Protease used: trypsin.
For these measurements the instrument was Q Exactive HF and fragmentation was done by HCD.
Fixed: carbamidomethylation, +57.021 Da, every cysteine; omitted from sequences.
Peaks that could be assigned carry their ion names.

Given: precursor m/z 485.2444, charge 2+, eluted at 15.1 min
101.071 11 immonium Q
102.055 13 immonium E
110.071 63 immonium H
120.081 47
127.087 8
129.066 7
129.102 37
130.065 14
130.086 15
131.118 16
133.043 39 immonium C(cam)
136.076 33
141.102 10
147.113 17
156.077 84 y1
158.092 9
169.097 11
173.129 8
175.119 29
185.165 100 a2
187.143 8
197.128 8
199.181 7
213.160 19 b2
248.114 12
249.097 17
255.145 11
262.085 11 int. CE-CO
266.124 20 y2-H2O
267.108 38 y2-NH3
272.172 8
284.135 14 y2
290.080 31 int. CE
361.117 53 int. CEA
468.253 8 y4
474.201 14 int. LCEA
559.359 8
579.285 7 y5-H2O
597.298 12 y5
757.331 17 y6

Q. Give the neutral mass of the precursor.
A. 968.474 Da, obtained as 2 × (m/z − 1.00728).

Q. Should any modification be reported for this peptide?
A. No reportable modification.

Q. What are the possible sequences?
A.
1) VLCEALQH - 0.99

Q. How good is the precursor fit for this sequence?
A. The error is -0.7 ppm relative to the theoretical m/z of 485.2448.

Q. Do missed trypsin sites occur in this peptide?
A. No missed cleavages.

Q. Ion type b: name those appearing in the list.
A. b2.

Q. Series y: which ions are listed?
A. y1, y2, y4, y5 and y6.